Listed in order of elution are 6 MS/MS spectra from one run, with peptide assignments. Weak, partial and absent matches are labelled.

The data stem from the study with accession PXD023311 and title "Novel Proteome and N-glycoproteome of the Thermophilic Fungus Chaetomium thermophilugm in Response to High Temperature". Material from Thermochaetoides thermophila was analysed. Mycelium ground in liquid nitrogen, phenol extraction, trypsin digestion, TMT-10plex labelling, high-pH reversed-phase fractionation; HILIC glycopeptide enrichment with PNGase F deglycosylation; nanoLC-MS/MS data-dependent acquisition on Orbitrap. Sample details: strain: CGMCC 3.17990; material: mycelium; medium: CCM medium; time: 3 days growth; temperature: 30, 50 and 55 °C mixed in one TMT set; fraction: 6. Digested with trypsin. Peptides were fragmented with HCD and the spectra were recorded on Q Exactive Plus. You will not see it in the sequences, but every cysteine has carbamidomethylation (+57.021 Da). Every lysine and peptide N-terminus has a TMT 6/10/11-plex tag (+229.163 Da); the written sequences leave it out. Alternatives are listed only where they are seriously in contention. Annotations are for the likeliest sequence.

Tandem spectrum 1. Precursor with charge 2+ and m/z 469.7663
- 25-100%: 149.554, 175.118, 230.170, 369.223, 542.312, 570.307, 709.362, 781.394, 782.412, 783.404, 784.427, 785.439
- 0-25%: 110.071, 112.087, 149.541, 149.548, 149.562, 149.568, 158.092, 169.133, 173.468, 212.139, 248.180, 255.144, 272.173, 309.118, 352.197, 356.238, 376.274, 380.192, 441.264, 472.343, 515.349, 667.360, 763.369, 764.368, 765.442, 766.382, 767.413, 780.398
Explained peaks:
m/z 175.118: y1 +R
m/z 272.173: y2 +P
m/z 369.223: y3 +P
m/z 570.307: b4
m/z 667.360: b5 +P
m/z 158.092: y1-NH3
m/z 255.144: y2-NH3
m/z 352.197: y3-NH3
m/z 542.312: a4
m/z 112.087: imm(R-NH3)
m/z 230.170: cleaved tag
Interpretation: APGDPPR, 35%

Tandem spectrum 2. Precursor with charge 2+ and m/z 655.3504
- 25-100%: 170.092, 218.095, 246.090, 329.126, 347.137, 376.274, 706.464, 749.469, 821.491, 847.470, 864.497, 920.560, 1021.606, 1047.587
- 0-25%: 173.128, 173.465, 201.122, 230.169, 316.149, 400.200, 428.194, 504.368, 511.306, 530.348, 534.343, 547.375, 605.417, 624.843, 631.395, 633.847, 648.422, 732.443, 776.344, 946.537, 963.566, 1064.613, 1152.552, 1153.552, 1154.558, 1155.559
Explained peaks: none
Interpretation: none found

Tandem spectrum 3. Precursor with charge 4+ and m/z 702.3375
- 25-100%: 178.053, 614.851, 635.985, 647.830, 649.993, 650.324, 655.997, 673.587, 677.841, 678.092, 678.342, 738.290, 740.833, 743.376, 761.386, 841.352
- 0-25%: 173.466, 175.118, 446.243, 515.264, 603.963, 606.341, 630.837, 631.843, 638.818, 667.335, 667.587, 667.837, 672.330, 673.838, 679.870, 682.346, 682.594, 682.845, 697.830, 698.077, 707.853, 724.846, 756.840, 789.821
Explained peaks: none
Interpretation: unidentified

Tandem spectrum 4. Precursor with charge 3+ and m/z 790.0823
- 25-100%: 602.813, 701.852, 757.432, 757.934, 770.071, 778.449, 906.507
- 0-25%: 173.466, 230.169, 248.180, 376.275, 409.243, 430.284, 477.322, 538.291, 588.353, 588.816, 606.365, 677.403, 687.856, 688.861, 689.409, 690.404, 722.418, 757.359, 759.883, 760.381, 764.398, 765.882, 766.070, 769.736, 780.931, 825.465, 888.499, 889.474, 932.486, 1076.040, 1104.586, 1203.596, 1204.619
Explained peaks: none
Interpretation: no peptide assigned

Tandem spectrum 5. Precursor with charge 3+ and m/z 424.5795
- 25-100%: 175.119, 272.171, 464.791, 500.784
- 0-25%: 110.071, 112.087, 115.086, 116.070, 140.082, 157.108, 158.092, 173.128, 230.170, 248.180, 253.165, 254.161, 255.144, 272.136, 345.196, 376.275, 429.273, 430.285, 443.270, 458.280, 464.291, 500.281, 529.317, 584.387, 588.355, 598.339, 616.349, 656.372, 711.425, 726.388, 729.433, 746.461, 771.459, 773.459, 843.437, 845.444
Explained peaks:
m/z 175.119: y1 +R
m/z 272.171: y2 +P
m/z 345.196: b1 +D
m/z 458.280: b2 +L
m/z 529.317: b3 +A
m/z 616.349: b4 +S
m/z 729.433: b5 +L
m/z 443.270: b6^2 +R
m/z 500.784: b7^2 +D
m/z 157.108: y1-H2O
m/z 158.092: y1-NH3
m/z 254.161: y2-H2O
m/z 255.144: y2-NH3
m/z 726.388: y6-NH3
m/z 598.339: b4-H2O
m/z 711.425: b5-H2O
m/z 430.285: a2
m/z 588.355: a4
m/z 272.136: internal RD
m/z 112.087: imm(R-NH3)
m/z 230.170: cleaved tag
Interpretation: DLASLRDPR, 99%
Chemical formula: C51[13C]4H95N16[15N]O17
Precursor mass error: -2.3 ppm
Bond coverage: 8 of 8
From protein: L-ornithine N(5)-monooxygenase [NAD(P)H] (CTHT_0021170, G0S8B7)

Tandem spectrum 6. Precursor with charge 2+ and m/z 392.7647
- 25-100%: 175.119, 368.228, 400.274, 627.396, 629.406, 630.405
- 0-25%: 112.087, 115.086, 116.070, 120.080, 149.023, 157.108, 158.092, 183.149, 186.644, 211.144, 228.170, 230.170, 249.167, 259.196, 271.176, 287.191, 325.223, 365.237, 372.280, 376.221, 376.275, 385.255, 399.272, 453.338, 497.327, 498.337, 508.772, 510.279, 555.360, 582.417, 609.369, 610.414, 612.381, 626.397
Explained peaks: none
Interpretation: no peptide assigned